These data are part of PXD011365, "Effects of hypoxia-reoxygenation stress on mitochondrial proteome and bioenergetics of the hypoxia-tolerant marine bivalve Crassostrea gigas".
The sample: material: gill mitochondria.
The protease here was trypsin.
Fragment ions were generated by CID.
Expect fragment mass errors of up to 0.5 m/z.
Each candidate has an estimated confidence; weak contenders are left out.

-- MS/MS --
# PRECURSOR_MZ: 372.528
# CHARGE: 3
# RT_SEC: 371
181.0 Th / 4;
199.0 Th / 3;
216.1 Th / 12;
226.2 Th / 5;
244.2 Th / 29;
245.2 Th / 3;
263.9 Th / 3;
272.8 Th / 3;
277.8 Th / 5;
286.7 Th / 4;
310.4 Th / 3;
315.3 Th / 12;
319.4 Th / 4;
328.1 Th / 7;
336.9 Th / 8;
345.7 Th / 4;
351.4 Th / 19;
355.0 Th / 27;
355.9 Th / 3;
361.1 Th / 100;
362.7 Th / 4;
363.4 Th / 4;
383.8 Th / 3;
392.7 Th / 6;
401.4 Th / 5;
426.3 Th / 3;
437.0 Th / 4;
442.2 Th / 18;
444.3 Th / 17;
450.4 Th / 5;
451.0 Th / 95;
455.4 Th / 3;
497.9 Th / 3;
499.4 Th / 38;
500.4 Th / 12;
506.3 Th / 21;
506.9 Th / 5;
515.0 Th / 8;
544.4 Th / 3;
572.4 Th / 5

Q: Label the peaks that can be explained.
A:
- y2, 244.2
- y3, 315.3
- y4, 444.3
- y5, 572.4
- y5(2+), 286.7
- y6(2+), 351.4
- y8(2+), 451.0
- b2, 216.1
- b5, 544.4
- b5(2+), 272.8
- b6(2+), 336.9
- b7(2+), 401.4
- y2-H2O, 226.2

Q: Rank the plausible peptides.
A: SQKAEQEAPK
Chance of being right: 0.99

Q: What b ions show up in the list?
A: b2, b5, b6 and b7.

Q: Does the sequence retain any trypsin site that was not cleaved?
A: Cleavage was missed after K3, for a total of 1.

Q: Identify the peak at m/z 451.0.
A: m/z 451.0 represents y8(2+), namely the last 8 residues (KAEQEAPK), charge 2+.

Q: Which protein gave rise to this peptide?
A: NAD(P) transhydrogenase, mitochondrial (CGI_10012611, K1QU53), residues 37 to 46.